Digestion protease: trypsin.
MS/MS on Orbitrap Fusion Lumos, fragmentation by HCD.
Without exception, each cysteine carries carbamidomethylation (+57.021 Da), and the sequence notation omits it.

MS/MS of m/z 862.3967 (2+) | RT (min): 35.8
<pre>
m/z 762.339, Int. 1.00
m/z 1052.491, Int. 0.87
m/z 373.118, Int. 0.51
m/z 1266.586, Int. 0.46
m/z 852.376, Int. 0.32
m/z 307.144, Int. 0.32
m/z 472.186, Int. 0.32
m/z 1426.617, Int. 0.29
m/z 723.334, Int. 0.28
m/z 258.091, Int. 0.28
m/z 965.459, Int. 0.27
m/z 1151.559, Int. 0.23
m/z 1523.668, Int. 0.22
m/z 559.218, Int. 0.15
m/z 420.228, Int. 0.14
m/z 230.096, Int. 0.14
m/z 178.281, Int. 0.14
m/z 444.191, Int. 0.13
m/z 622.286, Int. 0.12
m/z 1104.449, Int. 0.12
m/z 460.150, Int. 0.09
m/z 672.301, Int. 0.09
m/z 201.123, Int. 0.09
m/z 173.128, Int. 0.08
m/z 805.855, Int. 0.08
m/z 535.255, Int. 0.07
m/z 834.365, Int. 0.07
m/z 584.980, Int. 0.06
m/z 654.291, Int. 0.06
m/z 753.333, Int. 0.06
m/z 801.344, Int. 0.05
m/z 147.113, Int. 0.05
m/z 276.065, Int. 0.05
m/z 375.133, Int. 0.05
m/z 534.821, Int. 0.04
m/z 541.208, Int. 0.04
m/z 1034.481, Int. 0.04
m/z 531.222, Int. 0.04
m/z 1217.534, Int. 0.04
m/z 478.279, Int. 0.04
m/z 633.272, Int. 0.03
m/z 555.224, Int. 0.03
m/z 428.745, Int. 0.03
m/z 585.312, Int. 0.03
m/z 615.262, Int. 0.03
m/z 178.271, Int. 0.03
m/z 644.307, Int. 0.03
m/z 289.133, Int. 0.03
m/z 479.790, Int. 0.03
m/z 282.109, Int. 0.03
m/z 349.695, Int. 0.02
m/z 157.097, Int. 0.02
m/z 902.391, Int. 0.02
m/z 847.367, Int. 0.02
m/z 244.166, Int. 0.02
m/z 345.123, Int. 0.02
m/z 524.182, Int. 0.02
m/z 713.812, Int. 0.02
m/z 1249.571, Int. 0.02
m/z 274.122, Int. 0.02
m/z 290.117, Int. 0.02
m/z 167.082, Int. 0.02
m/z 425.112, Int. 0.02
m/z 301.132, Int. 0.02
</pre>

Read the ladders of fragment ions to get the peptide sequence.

The precursor m/z of 862.3967 at charge 2+ translates to a neutral mass of 1722.779 Da.

y ions in order from the C-terminus, measured from water plus a proton (19.018):
y1 147.113: +128.095 = K
y2 307.144: +160.031 = C(+57.02)
y3 420.228: +113.084 = L/I
y4 535.255: +115.027 = D
y5 622.286: +87.031 = S
y6 723.334: +101.048 = T
y7 852.376: +129.042 = E
y8 965.459: +113.083 = L/I
y9 1052.491: +87.032 = S
y10 1151.559: +99.068 = V
y11 1266.586: +115.027 = D
y12 1426.617: +160.031 = C(+57.02)
y13 1523.668: +97.051 = P
Remainder from the last y ion to MH+: 200.12 = perhaps L/I + S, or T + V (order unknown)

Take a proton (1.007) as the start and read the b series from the N-terminus:
b2 201.123: +200.116 = perhaps L/I + S, or T + V (order unknown)
b ion 672.301: +471.178 = a stretch of undetermined residues

Reading, N- to C-terminus: [gap 200.116]PCDVSLETSDLCK (unresolved stretches are given as masses). Each L may be isoleucine.

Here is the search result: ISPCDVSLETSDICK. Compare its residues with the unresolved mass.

The gap of 200.116 is IS, calculated 200.116.
Its calculated mass is 1722.780 Da, and the precursor gives 1722.779.

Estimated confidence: 99%
Fragment assignments: 147.113 y1, 307.144 y2, 420.228 y3, 535.255 y4, 622.286 y5, 723.334 y6, 852.376 y7, 965.459 y8, 1052.491 y9, 1151.559 y10, 1266.586 y11, 1426.617 y12, 713.812 y12^2, 1523.668 y13, 762.339 y13^2, 805.855 y14^2, 201.123 b2, 672.301 b6, 289.133 y2-H2O, 290.117 y2-NH3, 834.365 y7-H2O, 1034.481 y9-H2O, 1249.571 y11-NH3, 753.333 y13-H2O^2, 555.224 b5-H2O, 654.291 b6-H2O, 173.128 a2, 644.307 a6, 230.096 internal PC-CO, 258.091 internal PC, 274.122 internal IC, 276.065 internal CD, 345.123 internal SPC, 373.118 internal PCD, 375.133 internal CDV, 460.150 internal SPCD, 472.186 internal PCDV, 559.218 internal PCDVS